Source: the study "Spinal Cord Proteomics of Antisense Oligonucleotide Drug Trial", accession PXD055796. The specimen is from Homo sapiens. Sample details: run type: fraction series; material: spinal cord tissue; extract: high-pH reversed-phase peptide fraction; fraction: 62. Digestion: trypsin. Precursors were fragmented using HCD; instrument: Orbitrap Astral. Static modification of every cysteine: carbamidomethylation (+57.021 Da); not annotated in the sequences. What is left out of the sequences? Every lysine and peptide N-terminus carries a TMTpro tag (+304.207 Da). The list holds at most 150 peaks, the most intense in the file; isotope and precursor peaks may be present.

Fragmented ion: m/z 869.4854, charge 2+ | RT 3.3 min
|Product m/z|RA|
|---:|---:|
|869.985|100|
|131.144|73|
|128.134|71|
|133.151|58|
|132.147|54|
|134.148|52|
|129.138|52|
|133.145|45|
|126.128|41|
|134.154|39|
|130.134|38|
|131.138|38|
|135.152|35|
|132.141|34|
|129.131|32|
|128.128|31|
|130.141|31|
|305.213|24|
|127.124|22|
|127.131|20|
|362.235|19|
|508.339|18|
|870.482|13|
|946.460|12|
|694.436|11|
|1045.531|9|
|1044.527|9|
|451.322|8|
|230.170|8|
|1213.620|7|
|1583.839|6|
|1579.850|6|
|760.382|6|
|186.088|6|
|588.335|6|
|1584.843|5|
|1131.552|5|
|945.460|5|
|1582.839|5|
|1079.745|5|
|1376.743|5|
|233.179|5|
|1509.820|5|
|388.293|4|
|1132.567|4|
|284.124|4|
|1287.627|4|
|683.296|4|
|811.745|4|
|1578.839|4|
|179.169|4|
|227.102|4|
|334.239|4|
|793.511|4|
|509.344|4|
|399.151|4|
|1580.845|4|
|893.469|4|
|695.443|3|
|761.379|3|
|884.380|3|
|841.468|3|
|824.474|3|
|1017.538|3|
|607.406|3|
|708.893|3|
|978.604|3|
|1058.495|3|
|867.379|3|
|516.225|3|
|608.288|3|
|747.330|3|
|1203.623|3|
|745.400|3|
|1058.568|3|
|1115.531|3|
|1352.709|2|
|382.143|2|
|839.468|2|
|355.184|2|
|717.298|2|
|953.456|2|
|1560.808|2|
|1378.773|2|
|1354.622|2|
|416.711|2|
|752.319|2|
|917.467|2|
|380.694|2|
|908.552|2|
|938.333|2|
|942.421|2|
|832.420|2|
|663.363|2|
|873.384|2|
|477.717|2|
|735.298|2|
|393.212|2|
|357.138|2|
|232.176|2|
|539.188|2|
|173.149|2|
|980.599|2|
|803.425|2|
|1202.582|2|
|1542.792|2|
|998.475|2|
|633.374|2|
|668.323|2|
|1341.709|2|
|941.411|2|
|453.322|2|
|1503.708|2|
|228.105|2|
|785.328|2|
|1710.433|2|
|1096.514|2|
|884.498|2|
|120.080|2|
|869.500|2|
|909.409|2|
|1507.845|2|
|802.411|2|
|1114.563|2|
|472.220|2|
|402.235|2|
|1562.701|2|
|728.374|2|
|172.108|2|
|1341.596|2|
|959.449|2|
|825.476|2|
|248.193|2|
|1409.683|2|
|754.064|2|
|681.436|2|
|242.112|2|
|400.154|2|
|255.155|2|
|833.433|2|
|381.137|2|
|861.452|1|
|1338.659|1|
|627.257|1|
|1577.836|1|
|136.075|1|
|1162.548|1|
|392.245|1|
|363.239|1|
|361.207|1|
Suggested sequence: GPEGDANVSVGK (confidence 99%)
Elemental formula: C62[13C]14H126N16[15N]4O25; Calculated mass: 1736.9554 Da; Error: +0.5 ppm; Intensity explained: 71%; Bonds covered: 8 of 11; Protein: Sodium- and chloride-dependent glycine transporter 2 (SLC6A5, Q9Y345); Taxon: Homo sapiens; Order taken from the database: P2-E3, G4-D5, A6-N7
Peak labels: y1+ +K 451.322, y2+ +G 508.339, y3+ +V 607.406, y4+ +S 694.436, y5+ +V 793.511, y7+ +AN 978.604, y11+ 1376.743, b1+ +G 362.235, b3+ +PE 588.335, b5+ +GD 760.382, b7+ +AN 945.460, b8+ +V 1044.527, b9+ +S 1131.552, b11+ +VG 1287.627, b10-NH3+ 1213.620, a1+ 334.239, a7+ 917.467, internal PEG 284.124, internal PEGD 399.151, intact tag 305.213, reporter 126.128, reporter 127.124, reporter 127.131, reporter 128.128, reporter 128.134, reporter 129.131, reporter 129.138, reporter 130.134, reporter 130.141, reporter 131.138, reporter 131.144, reporter 132.141, reporter 132.147, reporter 133.145, reporter 133.151, reporter 134.148, reporter 134.154, reporter 135.152, b1+ isotope 363.239, internal PEGD isotope 400.154, y2+ isotope 509.344, y4+ isotope 695.443, b5+ isotope 761.379, b8+ isotope 1045.531